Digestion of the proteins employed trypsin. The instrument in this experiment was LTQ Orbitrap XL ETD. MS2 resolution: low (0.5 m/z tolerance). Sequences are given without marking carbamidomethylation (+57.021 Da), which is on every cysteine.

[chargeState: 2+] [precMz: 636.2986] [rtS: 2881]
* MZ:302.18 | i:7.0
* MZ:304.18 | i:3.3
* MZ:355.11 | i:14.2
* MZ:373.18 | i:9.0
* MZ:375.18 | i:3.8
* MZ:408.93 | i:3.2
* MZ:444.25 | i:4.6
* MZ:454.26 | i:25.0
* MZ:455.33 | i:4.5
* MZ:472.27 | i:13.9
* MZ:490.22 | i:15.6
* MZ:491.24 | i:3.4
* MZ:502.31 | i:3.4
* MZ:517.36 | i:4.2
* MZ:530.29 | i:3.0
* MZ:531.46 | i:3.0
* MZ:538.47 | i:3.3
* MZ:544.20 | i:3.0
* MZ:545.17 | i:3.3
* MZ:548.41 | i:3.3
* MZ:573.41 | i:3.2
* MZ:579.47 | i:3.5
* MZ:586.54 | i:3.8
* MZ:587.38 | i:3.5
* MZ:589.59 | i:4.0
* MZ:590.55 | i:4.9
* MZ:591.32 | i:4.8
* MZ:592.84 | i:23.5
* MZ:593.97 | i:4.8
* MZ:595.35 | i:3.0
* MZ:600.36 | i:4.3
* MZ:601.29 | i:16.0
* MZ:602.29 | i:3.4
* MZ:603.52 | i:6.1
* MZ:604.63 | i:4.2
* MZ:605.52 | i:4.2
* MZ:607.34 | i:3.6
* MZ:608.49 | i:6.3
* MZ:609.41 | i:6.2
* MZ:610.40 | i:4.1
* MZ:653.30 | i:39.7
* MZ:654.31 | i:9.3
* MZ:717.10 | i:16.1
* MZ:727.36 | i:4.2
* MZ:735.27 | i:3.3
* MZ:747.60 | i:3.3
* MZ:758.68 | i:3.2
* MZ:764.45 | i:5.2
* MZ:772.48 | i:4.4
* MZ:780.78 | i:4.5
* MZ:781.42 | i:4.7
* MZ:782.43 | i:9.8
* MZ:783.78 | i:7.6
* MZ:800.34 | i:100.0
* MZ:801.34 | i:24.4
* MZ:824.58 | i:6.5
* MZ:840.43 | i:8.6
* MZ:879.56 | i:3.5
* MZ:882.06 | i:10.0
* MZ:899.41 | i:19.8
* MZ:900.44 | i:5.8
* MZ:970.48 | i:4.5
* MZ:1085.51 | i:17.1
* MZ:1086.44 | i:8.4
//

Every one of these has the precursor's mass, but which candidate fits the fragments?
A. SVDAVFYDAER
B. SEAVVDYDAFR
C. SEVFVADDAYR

Answer: A, SVDAVFYDAER. b and y ions matched to peaks: 13 for A, 4 for B and 2 for C.

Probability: 0.99
Fragment assignments:
302.18: b3
304.18: y2
355.11: b4-H2O
373.18: b4
375.18: y3
444.25: a5
454.26: b5-H2O
455.33: b5-H2O isotope
472.27: b5
490.22: y4
491.24: y4 isotope
592.84: y10^2
601.29: b6-H2O
602.29: b6-H2O isotope
653.30: y5
654.31: y5 isotope
764.45: b7-H2O
782.43: b7
800.34: y6
801.34: y6 isotope
899.41: y7
900.44: y7 isotope
970.48: y8
1085.51: y9
1086.44: y9 isotope